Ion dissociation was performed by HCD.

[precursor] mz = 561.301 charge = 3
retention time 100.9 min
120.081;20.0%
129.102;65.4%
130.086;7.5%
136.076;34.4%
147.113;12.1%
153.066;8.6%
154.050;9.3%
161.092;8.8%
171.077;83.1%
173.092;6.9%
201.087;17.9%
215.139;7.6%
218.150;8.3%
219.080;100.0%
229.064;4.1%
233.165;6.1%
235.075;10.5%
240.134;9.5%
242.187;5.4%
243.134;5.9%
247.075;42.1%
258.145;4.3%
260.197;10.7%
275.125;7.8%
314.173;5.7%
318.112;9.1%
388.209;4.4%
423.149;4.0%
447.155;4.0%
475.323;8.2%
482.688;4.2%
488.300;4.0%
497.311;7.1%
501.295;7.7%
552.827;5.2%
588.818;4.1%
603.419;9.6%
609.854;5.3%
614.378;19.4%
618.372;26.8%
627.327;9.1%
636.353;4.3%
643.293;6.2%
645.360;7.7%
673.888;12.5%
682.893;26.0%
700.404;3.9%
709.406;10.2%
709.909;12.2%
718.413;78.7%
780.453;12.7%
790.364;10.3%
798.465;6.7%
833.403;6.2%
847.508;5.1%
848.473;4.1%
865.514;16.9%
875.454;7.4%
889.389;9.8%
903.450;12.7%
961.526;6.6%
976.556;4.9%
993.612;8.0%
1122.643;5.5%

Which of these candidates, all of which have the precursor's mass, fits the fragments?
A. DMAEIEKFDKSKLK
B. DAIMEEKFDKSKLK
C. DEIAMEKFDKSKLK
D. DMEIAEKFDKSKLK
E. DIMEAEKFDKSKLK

Choice A (DMAEIEKFDKSKLK). Matched b and y fragment ions: 14 for A, 8 for B, 8 for C, 10 for D and 8 for E.

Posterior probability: 99%
Ions assigned: 147.113 y(1), 260.197 y(2), 475.323 y(4), 603.419 y(5), 865.514 y(7), 993.612 y(8), 497.311 y(8)++, 1122.643 y(9), 618.372 y(10)++, 682.893 y(11)++, 718.413 y(12)++, 247.075 b(2), 318.112 b(3), 447.155 b(4), 129.102 y(1)-H2O, 130.086 y(1)-NH3, 242.187 y(2)-H2O, 847.508 y(7)-H2O, 488.300 y(8)-H2O++, 552.827 y(9)-H2O++, 609.854 y(10)-NH3++, 673.888 y(11)-H2O++, 709.406 y(12)-H2O++, 229.064 b(2)-H2O, 219.080 a(2), 173.092 int(AE-CO), 201.087 int(AE), 215.139 int(EI-CO), 240.134 int(EK-H2O), 243.134 int(EI), 258.145 int(EK), 314.173 int(AEI), 120.081 F immonium, 709.909 y(12)-H2O++ M+1